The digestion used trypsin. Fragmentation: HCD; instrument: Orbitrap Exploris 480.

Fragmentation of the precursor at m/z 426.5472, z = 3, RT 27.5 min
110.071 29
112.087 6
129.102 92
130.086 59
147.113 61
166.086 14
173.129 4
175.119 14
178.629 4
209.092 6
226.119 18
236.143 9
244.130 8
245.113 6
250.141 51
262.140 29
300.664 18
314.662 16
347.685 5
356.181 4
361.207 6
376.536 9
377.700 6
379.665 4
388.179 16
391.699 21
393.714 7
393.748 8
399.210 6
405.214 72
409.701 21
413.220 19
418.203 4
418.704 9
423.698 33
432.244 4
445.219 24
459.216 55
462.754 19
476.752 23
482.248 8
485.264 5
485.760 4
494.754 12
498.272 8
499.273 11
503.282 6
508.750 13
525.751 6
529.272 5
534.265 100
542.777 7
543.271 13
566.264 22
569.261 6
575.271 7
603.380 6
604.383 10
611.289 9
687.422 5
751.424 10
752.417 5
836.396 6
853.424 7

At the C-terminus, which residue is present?
K, lysine.

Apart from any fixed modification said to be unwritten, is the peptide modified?
Yes, the peptide has oxidation on M6.

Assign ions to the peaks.
y1 +K (147.113); y2 +D (262.140); y3 +V (361.207); y4 +A (432.244); y5 +A (503.282); b4 (499.273); b4 2+ (250.141); b5 2+ +E (314.662); b6 2+ +M[Oxidation] (388.179); b7 2+ +A (423.698); b8 2+ +A (459.216); b9 2+ +V (508.750); b10 2+ +D (566.264); y1-H2O (129.102); y1-NH3 (130.086); y2-H2O (244.130); y2-NH3 (245.113); b4-NH3 (482.248); b5-NH3 (611.289); b6-NH3 2+ (379.665); b8-CH4SO (853.424); p-CH4SO 3+ (405.214); imm R-NH3 (112.087)

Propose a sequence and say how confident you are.
RRADEM[Oxidation]AAVDK
Confidence in the match: 99%

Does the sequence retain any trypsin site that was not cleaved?
Yes; the enzyme missed 2, after R1 and R2.

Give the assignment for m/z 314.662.
For m/z 314.662, the assignment is b5 2+: the first 5 residues (RRADE), charge 2+.